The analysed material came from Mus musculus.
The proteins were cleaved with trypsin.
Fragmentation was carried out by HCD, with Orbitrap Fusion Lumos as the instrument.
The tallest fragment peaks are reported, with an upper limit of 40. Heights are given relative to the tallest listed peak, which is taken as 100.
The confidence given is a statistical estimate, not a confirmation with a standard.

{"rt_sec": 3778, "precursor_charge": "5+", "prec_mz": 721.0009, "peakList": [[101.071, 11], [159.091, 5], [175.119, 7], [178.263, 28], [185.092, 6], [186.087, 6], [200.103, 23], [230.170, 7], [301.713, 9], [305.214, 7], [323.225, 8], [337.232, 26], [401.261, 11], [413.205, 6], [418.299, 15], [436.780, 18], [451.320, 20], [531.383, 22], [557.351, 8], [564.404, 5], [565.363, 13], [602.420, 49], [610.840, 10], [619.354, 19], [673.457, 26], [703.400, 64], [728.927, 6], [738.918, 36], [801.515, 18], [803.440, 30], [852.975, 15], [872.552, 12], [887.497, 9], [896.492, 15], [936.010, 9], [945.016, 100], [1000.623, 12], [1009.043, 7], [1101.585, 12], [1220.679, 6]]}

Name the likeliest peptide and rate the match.
(tmtpro)-ILAAQAQLSAQGGAQPSVEAPAPPRPTATQLTR
Match confidence: very strong

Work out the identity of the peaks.
y1 at 175.119; y8 at 887.497; y11++ at 619.354; y13++ at 703.400; y14++ at 738.918; y15++ at 803.440; y16++ at 852.975; y17++ at 896.492; y18++ at 945.016; y19++ at 1009.043; y22++ at 1101.585; b1 at 418.299; b2 at 531.383; b3 at 602.420; b4 at 673.457; b5 at 801.515; b6 at 872.552; y11-NH3 at 1220.679; y11-NH3++ at 610.840; y18-H2O++ at 936.010; internal PS at 185.092; internal QG at 186.087; internal AQ at 200.103; internal PSVE at 413.205; immonium Q at 101.071; intact tag at 305.214

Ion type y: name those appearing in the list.
y1, y8, y11, y13, y14, y15, y16, y17, y18, y19 and y22.